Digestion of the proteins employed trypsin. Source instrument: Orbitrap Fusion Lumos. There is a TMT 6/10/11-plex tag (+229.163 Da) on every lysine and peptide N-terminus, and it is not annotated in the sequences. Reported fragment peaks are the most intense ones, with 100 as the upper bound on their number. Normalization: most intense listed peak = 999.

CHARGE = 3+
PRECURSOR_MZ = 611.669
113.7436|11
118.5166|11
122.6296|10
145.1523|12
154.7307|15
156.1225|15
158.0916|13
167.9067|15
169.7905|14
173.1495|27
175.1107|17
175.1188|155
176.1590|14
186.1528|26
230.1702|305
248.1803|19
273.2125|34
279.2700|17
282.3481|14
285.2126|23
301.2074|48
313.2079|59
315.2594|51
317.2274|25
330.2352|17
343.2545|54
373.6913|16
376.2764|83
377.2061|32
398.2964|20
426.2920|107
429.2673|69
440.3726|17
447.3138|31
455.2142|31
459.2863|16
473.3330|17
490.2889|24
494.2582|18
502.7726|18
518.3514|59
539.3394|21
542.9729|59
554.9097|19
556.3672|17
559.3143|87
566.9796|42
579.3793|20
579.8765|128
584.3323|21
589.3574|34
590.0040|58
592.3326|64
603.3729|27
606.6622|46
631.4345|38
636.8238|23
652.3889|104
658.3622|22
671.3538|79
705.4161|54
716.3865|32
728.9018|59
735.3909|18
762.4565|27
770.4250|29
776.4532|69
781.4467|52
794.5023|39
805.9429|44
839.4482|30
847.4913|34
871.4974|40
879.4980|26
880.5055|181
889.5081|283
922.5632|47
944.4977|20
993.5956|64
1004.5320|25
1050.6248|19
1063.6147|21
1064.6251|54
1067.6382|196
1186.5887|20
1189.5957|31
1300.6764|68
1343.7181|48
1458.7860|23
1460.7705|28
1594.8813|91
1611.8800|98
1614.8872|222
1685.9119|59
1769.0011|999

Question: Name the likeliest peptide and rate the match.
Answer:
1) M[+15.9949]LPEIDQNKDR | high

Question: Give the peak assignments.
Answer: 158.0916 y1-NH3+, 175.1188 y1+, 230.1702 cleaved tag, 377.2061 b1+, 426.2920 b2-CH4SO+, 490.2889 b2+, 494.2582 y6-NH3++, 502.7726 y6++, 559.3143 y7++, 652.3889 b4-CH4SO+, 716.3865 b4+, 728.9018 y10++, 871.4974 y5-H2O+, 889.5081 y5+, 944.4977 b6+, 1004.5320 y6+, 1186.5887 b8+, 1343.7181 y9+, 1594.8813 b10-CH4SO+

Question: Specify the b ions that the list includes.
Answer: b1, b2, b4, b6 and b8.